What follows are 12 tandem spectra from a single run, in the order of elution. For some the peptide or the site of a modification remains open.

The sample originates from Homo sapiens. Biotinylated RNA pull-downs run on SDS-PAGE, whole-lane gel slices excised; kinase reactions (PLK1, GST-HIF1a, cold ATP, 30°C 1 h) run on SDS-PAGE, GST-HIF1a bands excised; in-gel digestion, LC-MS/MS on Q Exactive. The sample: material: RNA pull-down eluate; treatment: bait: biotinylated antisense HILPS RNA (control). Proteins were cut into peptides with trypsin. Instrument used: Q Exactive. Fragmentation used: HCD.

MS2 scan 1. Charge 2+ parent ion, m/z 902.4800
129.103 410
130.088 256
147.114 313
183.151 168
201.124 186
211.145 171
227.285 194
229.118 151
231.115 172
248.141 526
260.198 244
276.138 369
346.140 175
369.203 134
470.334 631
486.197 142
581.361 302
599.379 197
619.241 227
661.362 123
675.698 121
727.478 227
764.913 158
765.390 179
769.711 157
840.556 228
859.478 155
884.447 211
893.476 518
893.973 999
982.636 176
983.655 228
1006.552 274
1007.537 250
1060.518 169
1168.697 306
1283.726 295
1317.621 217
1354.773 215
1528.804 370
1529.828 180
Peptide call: QFSSADE(+57.02)AALKEPIIK, probability 0.75 or none of these, probability 0.25
What each peak is: {"y1": 147.114, "y2": 260.198, "y4": 470.334, "y5": 599.379, "y6": 727.478, "y7": 840.556, "y9": 982.636, "y10": 1168.697, "y11": 1283.726, "y12": 1354.773, "y14": 1528.804, "y14++": 764.913, "b2": 276.138, "y1-H2O": 129.103, "y1-NH3": 130.088, "y5-H2O": 581.361, "b3-NH3": 346.140, "b6-NH3": 619.241, "b12-NH3": 1317.621, "a2": 248.141, "precursor-H2O++": 893.476, "precursor-NH3++": 893.973, "int(PI-CO)": 183.151, "int(PI)": 211.145}

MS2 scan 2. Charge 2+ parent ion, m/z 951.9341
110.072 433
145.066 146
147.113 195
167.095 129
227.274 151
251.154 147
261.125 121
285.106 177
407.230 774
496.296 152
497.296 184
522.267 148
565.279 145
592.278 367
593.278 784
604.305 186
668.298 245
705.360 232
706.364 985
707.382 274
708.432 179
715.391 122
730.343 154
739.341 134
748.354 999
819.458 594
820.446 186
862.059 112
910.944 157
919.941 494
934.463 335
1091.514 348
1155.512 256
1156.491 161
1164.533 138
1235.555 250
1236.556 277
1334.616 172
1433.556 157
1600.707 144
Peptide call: HM(+15.99)FHVAW(+15.99)VDPEDPYK, probability 0.65 or H(+15.99)MFHVAW(+15.99)VDPEDPYK, probability 0.05 or none of these, probability 0.30
The fragments leave the site open.
What each peak is, assuming the first: {"y1": 147.113, "y3": 407.230, "y6": 748.354, "y9": 1164.533, "y10": 1235.555, "y11": 1334.616, "b2": 285.106, "b5": 668.298, "b6": 739.341, "b9": 1155.512, "y6-H2O": 730.343, "b5-CH4SO": 604.305, "b9-CH4SO": 1091.514, "H immonium": 110.072, "y10 M+1": 1236.556}

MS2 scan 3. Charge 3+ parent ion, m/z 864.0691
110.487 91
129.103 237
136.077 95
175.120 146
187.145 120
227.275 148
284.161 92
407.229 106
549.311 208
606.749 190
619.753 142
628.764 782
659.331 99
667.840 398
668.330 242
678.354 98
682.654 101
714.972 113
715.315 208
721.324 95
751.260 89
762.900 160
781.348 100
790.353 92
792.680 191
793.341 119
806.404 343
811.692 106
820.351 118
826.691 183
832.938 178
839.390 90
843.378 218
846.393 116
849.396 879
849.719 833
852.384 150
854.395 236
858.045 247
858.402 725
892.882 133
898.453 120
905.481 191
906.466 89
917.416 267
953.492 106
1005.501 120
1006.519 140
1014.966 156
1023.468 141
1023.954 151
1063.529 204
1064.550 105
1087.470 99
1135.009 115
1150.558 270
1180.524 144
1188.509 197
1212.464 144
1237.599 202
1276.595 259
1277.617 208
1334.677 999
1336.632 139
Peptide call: ITSENPDEGFKPSSGTVQELNFR + a potassium ion in place of a proton (+37.956 Da) (site open), probability 0.90
What each peak is: {"y1": 175.120, "y4": 549.311, "y5": 678.354, "y6": 806.404, "y7": 905.481, "y8": 1006.519, "y11": 1237.599, "y12": 1334.677, "y12++": 667.840, "y16++": 917.416, "y18++": 1023.468, "y21++": 1188.509, "y21+++": 792.680, "b11++": 628.764, "b17++": 892.882, "b21++": 1135.009, "y12-NH3++": 659.331, "y18-NH3++": 1014.966, "b3-H2O": 284.161, "b11-H2O++": 619.753, "a2": 187.145, "precursor-H2O+++": 858.045, "precursor-NH3+++": 858.402}

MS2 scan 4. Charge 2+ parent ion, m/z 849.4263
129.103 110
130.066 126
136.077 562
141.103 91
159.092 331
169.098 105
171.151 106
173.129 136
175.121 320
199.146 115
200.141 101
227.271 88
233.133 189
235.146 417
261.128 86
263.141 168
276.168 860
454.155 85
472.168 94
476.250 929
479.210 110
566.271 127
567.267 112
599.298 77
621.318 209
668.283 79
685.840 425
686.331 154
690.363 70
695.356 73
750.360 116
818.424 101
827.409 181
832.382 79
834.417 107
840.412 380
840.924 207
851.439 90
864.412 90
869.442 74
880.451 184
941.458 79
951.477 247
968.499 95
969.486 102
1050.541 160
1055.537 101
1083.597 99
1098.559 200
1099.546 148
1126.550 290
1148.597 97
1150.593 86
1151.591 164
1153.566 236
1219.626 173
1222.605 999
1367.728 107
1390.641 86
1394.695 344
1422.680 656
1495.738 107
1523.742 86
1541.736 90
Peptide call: VVEEAPSIFLDAETR and a sodium ion in place of a proton (+21.982 Da), position not fixed by the fragments, probability 0.90
Protein's organism: Homo sapiens
What each peak is: {"y1": 175.121, "y2": 276.168, "y4": 476.250, "y7": 851.439, "y10": 1148.597, "y11": 1219.626, "y13++": 750.360, "b2": 199.146, "b4": 479.210, "b11": 1222.605, "b13": 1422.680, "b14": 1523.742, "y7-NH3": 834.417, "a2": 171.151, "a13": 1394.695, "a14": 1495.738, "precursor-H2O++": 840.412, "precursor-NH3++": 840.924, "int(AP-CO)": 141.103, "int(AP)": 169.098}

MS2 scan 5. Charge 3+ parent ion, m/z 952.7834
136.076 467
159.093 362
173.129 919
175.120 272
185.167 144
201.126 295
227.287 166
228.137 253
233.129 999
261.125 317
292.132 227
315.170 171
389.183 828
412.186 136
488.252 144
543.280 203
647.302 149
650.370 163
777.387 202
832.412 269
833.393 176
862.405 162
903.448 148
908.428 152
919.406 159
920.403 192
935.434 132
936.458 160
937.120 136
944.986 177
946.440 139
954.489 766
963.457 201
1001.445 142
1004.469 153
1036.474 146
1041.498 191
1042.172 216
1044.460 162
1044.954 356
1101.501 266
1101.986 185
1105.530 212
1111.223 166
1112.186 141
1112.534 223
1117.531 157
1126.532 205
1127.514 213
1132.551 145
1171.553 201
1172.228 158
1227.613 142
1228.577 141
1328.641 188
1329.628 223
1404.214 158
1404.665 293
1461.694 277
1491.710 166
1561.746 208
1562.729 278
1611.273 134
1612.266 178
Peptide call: LSDGGLLLSYDGSSYTTYMK(+57.02)EEVDR, probability 0.35 or none of these, probability 0.65
What each peak is: {"y1": 175.120, "y5": 647.302, "y6": 832.412, "y7": 963.457, "y8": 1126.532, "y10": 1328.641, "y11": 1491.710, "y13++": 833.393, "y15++": 919.406, "y17++": 1044.460, "b2": 201.126, "b6": 543.280, "b20++": 1105.530, "y7-NH3": 946.440, "b5-H2O": 412.186, "a2": 173.129, "int(GGL)": 228.137, "Y immonium": 136.076, "y17++ M+1": 1044.954}

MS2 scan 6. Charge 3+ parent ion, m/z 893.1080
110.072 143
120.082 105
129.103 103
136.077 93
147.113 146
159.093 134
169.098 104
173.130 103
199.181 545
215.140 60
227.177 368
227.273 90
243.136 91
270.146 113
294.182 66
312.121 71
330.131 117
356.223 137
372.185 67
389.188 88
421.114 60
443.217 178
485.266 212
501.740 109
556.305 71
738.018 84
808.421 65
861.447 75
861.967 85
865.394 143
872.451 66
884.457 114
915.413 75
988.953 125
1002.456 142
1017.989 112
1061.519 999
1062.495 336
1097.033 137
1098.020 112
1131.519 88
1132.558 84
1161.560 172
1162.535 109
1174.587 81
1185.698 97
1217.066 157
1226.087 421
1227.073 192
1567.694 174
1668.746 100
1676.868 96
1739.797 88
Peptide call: IIEEAPATIATPAVFEHMEQC(+57.02)AVK, carrying a sodium ion in place of a proton (+21.982 Da) at an undetermined site, probability 0.40 or none of these, probability 0.60
What each peak is: {"y1": 147.113, "y7": 865.394, "y8": 1002.456, "y8++": 501.740, "y13": 1567.694, "y14": 1668.746, "y15": 1739.797, "y19++": 1061.519, "y20++": 1097.033, "y21++": 1161.560, "y22++": 1226.087, "b2": 227.177, "b3": 356.223, "b4": 485.266, "b5": 556.305, "y1-H2O": 129.103, "y22-H2O++": 1217.066, "a2": 199.181, "int(AP)": 169.098, "int(TI)": 215.140, "int(IE)": 243.136, "int(PAT)": 270.146, "int(EEA-H2O)": 312.121, "int(EEA)": 330.131, "int(IEEA)": 443.217, "H immonium": 110.072, "F immonium": 120.082}

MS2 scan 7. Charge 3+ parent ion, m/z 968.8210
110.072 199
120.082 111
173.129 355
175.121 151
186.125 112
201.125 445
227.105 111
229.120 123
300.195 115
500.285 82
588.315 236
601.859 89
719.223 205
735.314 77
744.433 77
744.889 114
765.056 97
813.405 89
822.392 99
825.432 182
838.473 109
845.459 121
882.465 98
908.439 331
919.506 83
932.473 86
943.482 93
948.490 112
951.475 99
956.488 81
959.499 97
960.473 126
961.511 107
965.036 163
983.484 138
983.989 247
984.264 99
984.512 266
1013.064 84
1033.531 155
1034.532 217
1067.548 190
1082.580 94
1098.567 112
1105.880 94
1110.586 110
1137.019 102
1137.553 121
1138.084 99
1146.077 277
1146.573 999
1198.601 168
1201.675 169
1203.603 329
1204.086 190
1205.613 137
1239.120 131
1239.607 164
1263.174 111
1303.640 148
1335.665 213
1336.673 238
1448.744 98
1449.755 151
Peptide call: SLVQANPEVAMDSIIHMTQ(+0.98)HISPTQR, probability 0.35 or none of these, probability 0.65
What each peak is: {"y1": 175.121, "y5": 588.315, "y7": 838.473, "y11": 1336.673, "y12": 1449.755, "y14++": 825.432, "y17++": 983.989, "y18++": 1033.531, "y20++": 1146.573, "y21++": 1203.603, "y22++": 1239.120, "b2": 201.125, "b3": 300.195, "y20-H2O++": 1137.553, "b8-NH3": 822.392, "b18-H2O++": 960.473, "a2": 173.129, "H immonium": 110.072}

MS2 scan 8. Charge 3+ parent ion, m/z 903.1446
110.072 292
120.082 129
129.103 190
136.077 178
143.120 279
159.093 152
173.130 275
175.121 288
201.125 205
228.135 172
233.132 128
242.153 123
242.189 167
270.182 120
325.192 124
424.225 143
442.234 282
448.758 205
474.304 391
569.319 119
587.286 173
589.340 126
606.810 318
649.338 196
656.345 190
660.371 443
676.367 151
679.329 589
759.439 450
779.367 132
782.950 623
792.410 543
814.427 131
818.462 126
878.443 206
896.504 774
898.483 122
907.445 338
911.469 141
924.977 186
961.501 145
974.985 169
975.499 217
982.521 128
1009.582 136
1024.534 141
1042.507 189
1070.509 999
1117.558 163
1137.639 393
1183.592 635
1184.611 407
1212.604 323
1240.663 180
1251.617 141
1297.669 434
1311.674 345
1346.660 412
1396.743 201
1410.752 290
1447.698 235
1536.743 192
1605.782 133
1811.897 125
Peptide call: VQAE(+14.02)RPDTMLGVVC(+57.02)GALHVADVSLR, probability 0.65 or VQAERPD(+14.02)TMLGVVC(+57.02)GALHVADVSLR, probability 0.10 or VQAER(+14.02)PDTMLGVVC(+57.02)GALHVADVSLR, probability 0.05 or none of these, probability 0.20
The fragments leave the site open.
Protein's organism: Homo sapiens
What each peak is, assuming the first: {"y1": 175.121, "y4": 474.304, "y5": 589.340, "y6": 660.371, "y7": 759.439, "y8": 896.504, "y8++": 448.758, "y9": 1009.582, "y11": 1137.639, "y11++": 569.319, "y12": 1297.669, "y12++": 649.338, "y13": 1396.743, "y23++": 1240.663, "b2": 228.135, "b4": 442.234, "b8": 911.469, "b9": 1042.507, "b11": 1212.604, "b11++": 606.810, "b12": 1311.674, "b12++": 656.345, "b13": 1410.752, "b17": 1811.897, "b18++": 974.985, "b19++": 1024.534, "b21++": 1117.558, "b4-H2O": 424.225, "b7-H2O": 792.410, "a11": 1184.611, "int(SL-CO)": 173.130, "int(SL)": 201.125, "int(GAL)": 242.153, "int(LGV)": 270.182, "H immonium": 110.072}

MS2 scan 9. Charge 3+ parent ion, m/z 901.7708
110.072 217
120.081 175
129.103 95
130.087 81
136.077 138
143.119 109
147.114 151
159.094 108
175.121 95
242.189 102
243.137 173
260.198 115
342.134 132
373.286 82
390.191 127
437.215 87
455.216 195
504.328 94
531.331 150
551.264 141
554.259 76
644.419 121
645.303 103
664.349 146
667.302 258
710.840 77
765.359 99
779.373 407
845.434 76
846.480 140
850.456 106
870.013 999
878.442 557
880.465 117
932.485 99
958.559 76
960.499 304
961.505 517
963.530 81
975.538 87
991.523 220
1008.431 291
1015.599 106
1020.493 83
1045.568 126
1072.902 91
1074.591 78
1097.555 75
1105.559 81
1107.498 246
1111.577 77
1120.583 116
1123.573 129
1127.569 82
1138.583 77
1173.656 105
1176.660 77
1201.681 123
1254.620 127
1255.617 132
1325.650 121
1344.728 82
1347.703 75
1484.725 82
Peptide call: HGE(+14.02)EVTPEDVLSAAMYPDVFAHFK, probability 0.20 or HGEE(+14.02)VTPEDVLSAAMYPDVFAHFK, probability 0.20 or none of these, probability 0.60
The fragments leave the site open.
What each peak is, assuming the first: {"y1": 147.114, "y8": 960.499, "y9": 1123.573, "y10": 1254.620, "y11": 1325.650, "b6": 667.302, "b9": 1008.431, "b10": 1107.498, "b10++": 554.259, "y1-H2O": 129.103, "y1-NH3": 130.087, "y7-H2O": 845.434, "y9-H2O": 1105.559, "b12-H2O++": 645.303, "int(PED)": 342.134, "H immonium": 110.072, "F immonium": 120.081, "Y immonium": 136.077, "y10 M+1": 1255.617}

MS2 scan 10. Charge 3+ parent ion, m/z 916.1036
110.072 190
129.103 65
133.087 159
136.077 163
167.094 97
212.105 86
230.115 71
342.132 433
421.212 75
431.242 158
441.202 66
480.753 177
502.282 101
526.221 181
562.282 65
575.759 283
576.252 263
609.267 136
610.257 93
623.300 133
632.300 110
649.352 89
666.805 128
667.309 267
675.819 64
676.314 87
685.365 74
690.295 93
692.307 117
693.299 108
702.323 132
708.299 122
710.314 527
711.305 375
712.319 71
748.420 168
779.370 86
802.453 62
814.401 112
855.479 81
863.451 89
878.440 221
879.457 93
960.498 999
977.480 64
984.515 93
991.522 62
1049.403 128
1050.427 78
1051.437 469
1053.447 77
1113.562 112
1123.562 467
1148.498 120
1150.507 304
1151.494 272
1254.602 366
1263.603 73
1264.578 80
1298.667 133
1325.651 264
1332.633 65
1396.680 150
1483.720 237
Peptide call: H(+57.02)GEEVTPEDVLSAAMYPDVFAHFK, probability 0.25 or HGE(+57.02)EVTPEDVLSAAMYPDVFAHFK, probability 0.20 or HGEE(+57.02)VTPEDVLSAAMYPDVFAHFK, probability 0.20 or (+57.02)-HGEEVTPEDVLSAAMYPDVFAHFK, probability 0.05 or none of these, probability 0.30
The fragments leave the site open.
What each peak is, assuming the first: {"y3": 431.242, "y4": 502.282, "y5": 649.352, "y6": 748.420, "y7": 863.451, "y8": 960.498, "y8++": 480.753, "y9": 1123.562, "y9++": 562.282, "y10": 1254.602, "y11": 1325.651, "y12": 1396.680, "y13": 1483.720, "b5": 609.267, "b6": 710.314, "b9": 1051.437, "b9++": 526.221, "b10": 1150.507, "b10++": 575.759, "b11": 1263.603, "b11++": 632.300, "b12++": 675.819, "y1-H2O": 129.103, "b6-H2O": 692.307, "b11-H2O++": 623.300, "b12-H2O": 1332.633, "b12-H2O++": 666.805, "b13-H2O++": 702.323, "a1": 167.094, "int(SAA-H2O)": 212.105, "int(SAA)": 230.115, "int(PED)": 342.132, "int(PEDV)": 441.202, "H immonium": 110.072, "Y immonium": 136.077}

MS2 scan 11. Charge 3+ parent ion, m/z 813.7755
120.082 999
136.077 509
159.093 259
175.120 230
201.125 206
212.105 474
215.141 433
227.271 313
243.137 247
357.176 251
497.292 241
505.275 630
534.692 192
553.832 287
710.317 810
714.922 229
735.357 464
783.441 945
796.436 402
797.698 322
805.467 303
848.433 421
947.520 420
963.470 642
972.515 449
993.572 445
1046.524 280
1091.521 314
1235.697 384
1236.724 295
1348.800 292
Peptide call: TLRDPSLPLLELQDIM(+15.99)T(-18.01)SVSGR, probability 0.80 or none of these, probability 0.20
What each peak is: {"y1": 175.120, "y5": 505.275, "y7": 735.357, "y8": 848.433, "y9": 963.470, "y10": 1091.521, "b2": 215.141, "b7": 783.441, "b9": 993.572, "b9++": 497.292, "b10++": 553.832, "b11": 1235.697, "b12": 1348.800, "b14++": 796.436, "int(SL)": 201.125, "int(LE)": 243.137, "int(LQD)": 357.176}

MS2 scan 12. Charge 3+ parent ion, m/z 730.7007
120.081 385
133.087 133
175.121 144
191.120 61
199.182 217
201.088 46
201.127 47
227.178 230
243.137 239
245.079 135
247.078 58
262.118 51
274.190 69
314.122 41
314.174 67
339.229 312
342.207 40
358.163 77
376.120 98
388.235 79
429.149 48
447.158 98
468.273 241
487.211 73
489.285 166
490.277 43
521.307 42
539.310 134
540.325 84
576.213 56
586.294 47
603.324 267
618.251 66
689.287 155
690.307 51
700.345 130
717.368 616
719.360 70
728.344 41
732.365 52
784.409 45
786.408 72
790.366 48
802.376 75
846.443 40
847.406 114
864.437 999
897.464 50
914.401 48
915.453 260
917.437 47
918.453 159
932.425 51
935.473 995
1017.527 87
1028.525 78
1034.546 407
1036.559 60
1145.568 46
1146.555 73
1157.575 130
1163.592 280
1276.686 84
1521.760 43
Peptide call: no confident match